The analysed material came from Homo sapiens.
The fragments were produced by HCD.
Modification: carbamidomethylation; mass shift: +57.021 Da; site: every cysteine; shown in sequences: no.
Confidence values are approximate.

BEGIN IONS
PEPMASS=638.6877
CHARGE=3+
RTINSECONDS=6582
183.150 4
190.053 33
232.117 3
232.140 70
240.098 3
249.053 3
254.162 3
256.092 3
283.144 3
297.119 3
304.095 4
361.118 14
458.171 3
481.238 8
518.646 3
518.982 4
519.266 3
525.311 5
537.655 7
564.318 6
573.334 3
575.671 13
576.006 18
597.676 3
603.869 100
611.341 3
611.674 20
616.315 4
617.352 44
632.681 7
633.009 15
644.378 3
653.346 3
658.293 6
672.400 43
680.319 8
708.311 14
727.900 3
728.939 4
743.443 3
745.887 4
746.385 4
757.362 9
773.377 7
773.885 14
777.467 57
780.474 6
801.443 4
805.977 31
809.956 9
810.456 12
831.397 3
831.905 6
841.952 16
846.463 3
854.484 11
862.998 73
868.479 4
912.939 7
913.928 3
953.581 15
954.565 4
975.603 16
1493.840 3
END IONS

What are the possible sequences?
[+42.0106]-M[+15.9949]NGPLHPRPLVALLDGR
Confidence in the match: near certain
Could also be: -

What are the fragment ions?
232.14 is y2 | 573.33 is y5 | 644.38 is y6 | 743.44 is y7 | 953.58 is y9 | 603.87 is y11(2+) | 672.40 is y12(2+) | 728.94 is y13(2+) | 777.47 is y14(2+) | 518.65 is y14(3+) | 805.98 is y15(2+) | 537.66 is y15(3+) | 863.00 is y16(2+) | 575.67 is y16(3+) | 190.05 is b1 | 304.10 is b2 | 361.12 is b3 | 458.17 is b4 | 708.31 is b6 | 481.24 is b8(2+) | 727.90 is b13(2+) | 841.95 is b15(2+) | 854.48 is y16-NH3(2+) | 240.10 is b2-CH4SO | 297.12 is b3-CH4SO | 680.32 is a6 | 617.35 is p-CH4SO(3+) | 632.68 is p-H2O(3+) | 633.01 is p-NH3(3+) | 254.16 is int(PR) | 518.98 is y14(3+) M+1 | 576.01 is y16(3+) M+1